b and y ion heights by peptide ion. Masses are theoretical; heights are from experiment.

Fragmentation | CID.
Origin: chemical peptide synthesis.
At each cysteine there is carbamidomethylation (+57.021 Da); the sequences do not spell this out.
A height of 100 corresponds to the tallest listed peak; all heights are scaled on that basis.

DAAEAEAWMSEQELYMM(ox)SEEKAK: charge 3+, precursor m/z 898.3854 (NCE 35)
258.108 / 2 = b3
346.185 / 1 = y6++
346.245 / 1 = y3
387.151 / 7 = b4
458.188 / 5 = b5
475.287 / 2 = y4
485.223 / 1 = y8++
587.231 / 9 = b6
604.330 / 2 = y5
623.296 / 3 = y10++
658.268 / 15 = b7
687.818 / 2 = y11++
691.362 / 3 = y6
751.847 / 4 = y12++
816.368 / 8 = y13++
844.347 / 17 = b8
859.884 / 36 = y14++
925.404 / 49 = y15++
975.388 / 6 = b9
1018.444 / 93 = y16++
1053.963 / 100 = y17++
1062.420 / 5 = b10
1118.484 / 80 = y18++
1132.501 / 3 = y9
1154.003 / 97 = y19++
1191.462 / 5 = b11
1218.524 / 41 = y20++
1238.503 / 3 = b21++
1245.585 / 3 = y10
1254.042 / 18 = y21++
1274.022 / 5 = b22++
1289.561 / 1 = y22++
1319.521 / 2 = b12
1374.628 / 1 = y11
1448.563 / 1 = b13
1502.687 / 1 = y12
1561.647 / 1 = b14
1631.729 / 1 = y13
1724.711 / 1 = b15

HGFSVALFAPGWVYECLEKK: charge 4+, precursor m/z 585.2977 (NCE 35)
173.116 / 1 = y4+++
195.088 / 1 = b2
202.629 / 1 = y3++
215.098 / 2 = b4++
226.460 / 1 = y5+++
259.171 / 1 = y4++
264.632 / 1 = b5++
269.474 / 1 = y6+++
275.208 / 1 = y2
300.150 / 8 = b6++
339.186 / 1 = y5++
342.156 / 3 = b3
356.692 / 19 = b7++
356.851 / 19 = y8+++
404.250 / 1 = y3
418.878 / 1 = y9+++
429.188 / 3 = b4
430.227 / 32 = b8++
465.745 / 15 = b9++
470.236 / 14 = y11+++
485.239 / 3 = y7++
493.915 / 6 = y12+++
514.272 / 3 = b10++
517.334 / 1 = y4
528.257 / 20 = b5
534.773 / 2 = y8++
542.782 / 21 = b11++
542.938 / 21 = y13+++
599.294 / 41 = b6
627.813 / 3 = y9++
635.822 / 2 = b12++
637.334 / 2 = y16+++
656.324 / 3 = y10++
677.365 / 1 = y5
704.850 / 71 = y11++
712.378 / 21 = b7
715.368 / 2 = y18+++
731.359 / 4 = b19+++
734.375 / 2 = y19+++
740.369 / 55 = y12++
766.888 / 2 = b14++
813.903 / 100 = y13++
831.409 / 1 = b15++
859.446 / 4 = b8
870.445 / 21 = y14++
905.963 / 5 = y15++
911.424 / 2 = b16++
930.483 / 1 = b9
955.498 / 1 = y16++
969.471 / 1 = y7
999.014 / 1 = y17++
1032.488 / 1 = b18++
1068.539 / 1 = y8
1072.548 / 1 = y18++
1084.557 / 1 = b11
1369.705 / 1 = b13

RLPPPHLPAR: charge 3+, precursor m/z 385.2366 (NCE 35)
123.582 / 1 = y2++
172.108 / 1 = y3++
175.119 / 8 = y1
184.126 / 15 = b3++
228.650 / 1 = y4++
232.653 / 43 = b4++
246.156 / 1 = y2
270.192 / 16 = b2
281.179 / 17 = b5++
297.180 / 1 = y5++
343.209 / 88 = y3
345.706 / 3 = y6++
349.708 / 100 = b6++
367.245 / 26 = b3
394.232 / 2 = y7++
406.250 / 39 = b7++
442.759 / 7 = y8++
454.777 / 2 = b8++
456.293 / 56 = y4
464.298 / 5 = b4
490.295 / 3 = b9++
499.301 / 2 = y9++
561.351 / 5 = b5
593.352 / 18 = y5
690.405 / 5 = y6
698.410 / 5 = b6
787.457 / 1 = y7
811.494 / 1 = b7
884.510 / 1 = y8

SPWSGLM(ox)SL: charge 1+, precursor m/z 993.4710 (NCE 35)
366.169 / 15 = y3
371.171 / 18 = b3
458.203 / 18 = b4
479.253 / 9 = y4
515.225 / 15 = b5
536.275 / 13 = y5
623.307 / 80 = y6
628.309 / 82 = b6
775.344 / 62 = b7
809.386 / 100 = y7
862.376 / 62 = b8
906.439 / 20 = y8

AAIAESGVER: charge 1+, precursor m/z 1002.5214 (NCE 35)
304.162 / 1 = y2
327.203 / 6 = b4
403.230 / 2 = y3
456.245 / 3 = b5
460.251 / 6 = y4
543.277 / 2 = b6
547.283 / 100 = y5
600.299 / 10 = b7
676.326 / 5 = y6
699.367 / 8 = b8
747.363 / 8 = y7
828.410 / 5 = b9
860.447 / 7 = y8
931.484 / 2 = y9

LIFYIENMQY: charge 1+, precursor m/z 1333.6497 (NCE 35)
374.244 / 1 = b3
441.180 / 1 = y3
537.307 / 8 = b4
555.223 / 1 = y4
650.391 / 18 = b5
684.266 / 5 = y5
779.434 / 19 = b6
797.350 / 5 = y6
893.477 / 16 = b7
960.413 / 7 = y7
1024.517 / 100 = b8
1107.482 / 17 = y8
1152.576 / 66 = b9
1220.566 / 1 = y9